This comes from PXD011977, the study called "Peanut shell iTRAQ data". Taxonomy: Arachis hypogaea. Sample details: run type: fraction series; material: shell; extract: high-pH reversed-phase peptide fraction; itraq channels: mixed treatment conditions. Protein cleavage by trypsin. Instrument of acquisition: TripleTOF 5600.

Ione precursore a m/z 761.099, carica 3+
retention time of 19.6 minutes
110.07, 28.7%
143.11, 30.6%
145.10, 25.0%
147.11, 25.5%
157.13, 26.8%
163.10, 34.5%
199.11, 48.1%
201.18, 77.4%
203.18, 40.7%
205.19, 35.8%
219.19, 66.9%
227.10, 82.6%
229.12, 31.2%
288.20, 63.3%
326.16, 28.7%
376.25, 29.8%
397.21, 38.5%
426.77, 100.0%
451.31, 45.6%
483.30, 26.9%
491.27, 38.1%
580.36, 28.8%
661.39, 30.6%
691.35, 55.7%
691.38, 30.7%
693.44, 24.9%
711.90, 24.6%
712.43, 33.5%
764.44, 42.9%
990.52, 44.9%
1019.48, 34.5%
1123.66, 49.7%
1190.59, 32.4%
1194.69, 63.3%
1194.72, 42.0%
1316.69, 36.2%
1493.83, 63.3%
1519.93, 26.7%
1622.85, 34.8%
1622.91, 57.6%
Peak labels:
- y2 +LR, 288.20
- y9, 1019.48
- y12 +ILA, 1316.69
- b2^2 +[+304.2054]-K[+304.2054]D, 426.77
Top candidate: [+304.2054]-K[+304.2054]DIILAGTSQNEDLR
Estimated confidence: very likely
Intensity explained: 14%
Bond coverage: 4 of 14
Protein: H15 domain-containing protein (Ahy_A05g022879, A0A445D1U9)
Organism: Arachis hypogaea
Precursor neutral mass: 2280.275 Da